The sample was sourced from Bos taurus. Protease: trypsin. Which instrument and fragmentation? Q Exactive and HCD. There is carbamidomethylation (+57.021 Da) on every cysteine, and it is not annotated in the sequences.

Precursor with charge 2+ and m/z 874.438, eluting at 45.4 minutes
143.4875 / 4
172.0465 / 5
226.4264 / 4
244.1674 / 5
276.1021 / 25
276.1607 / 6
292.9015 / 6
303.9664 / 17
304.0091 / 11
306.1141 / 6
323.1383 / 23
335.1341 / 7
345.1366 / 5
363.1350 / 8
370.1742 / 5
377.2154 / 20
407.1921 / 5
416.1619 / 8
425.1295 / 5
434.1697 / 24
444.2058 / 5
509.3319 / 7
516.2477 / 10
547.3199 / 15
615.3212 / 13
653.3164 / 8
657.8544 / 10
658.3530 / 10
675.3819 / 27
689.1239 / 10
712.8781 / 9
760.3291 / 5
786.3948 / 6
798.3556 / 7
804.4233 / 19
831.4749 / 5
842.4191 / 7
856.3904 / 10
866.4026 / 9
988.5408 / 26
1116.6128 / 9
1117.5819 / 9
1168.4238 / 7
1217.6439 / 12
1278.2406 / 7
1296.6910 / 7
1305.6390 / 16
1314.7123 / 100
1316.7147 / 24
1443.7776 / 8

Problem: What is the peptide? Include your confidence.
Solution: ASM[Oxidation]QPTQIAEGAGITTR
Confidence in the match: high
Competing matches: none

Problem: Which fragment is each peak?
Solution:
ion	m/z
int(M[Oxidation]Q)	276.1021
b3	306.1141
int(SM[Oxidation]Q)	363.1350
b4-CH4SO	370.1742
y3	377.2154
b4-H2O	416.1619
b4	434.1697
y5	547.3199
y13(2+)	657.8544
y7-NH3	658.3530
y7	675.3819
y14-H2O(2+)	712.8781
b7	760.3291
y8	804.4233
b8-NH3	856.3904
y10	988.5408
y11	1116.6128
y12	1217.6439
y13-H2O	1296.6910
y13	1314.7123

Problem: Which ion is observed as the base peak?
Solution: That's y13 at m/z 1314.7123, in other words the last 13 residues (PTQIAEGAGITTR), charge 1+.

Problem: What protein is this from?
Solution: Nuclear mitotic apparatus protein 1 (NUMA1, A0ABI0P0E9), residues 1966 to 1982.

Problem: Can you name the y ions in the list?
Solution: y3, y5, y7, y8, y10, y11, y12 and y13.